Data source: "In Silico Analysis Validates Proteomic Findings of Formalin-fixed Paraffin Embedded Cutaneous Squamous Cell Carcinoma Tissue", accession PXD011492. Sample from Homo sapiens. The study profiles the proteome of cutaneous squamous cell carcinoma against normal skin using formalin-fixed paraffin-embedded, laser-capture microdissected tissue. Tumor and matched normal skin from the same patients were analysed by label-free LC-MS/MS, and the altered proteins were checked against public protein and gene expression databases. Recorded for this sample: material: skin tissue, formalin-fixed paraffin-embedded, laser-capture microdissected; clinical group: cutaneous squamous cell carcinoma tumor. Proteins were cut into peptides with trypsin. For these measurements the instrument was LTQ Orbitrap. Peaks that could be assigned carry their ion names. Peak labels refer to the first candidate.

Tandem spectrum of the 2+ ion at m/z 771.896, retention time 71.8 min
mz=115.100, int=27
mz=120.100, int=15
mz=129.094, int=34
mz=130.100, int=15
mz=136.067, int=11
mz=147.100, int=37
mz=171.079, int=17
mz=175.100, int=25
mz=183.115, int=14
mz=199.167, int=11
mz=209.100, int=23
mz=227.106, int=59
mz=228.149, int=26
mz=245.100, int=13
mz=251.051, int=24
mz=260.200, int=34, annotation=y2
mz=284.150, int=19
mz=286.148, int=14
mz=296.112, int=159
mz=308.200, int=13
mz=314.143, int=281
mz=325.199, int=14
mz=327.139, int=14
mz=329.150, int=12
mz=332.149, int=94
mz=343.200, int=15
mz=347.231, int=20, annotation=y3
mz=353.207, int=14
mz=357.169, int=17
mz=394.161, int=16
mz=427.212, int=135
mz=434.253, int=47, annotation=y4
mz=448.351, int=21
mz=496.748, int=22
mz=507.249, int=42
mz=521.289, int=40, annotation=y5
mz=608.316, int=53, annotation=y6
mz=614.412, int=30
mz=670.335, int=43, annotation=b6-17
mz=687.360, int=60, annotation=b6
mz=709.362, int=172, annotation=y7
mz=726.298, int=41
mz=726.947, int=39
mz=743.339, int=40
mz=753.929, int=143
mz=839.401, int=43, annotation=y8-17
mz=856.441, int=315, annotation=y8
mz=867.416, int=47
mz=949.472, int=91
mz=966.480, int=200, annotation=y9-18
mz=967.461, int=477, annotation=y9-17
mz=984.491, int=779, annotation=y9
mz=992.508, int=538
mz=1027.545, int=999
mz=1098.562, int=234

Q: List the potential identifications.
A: TTSIRQFTSSSSIK - fairly confident, 85%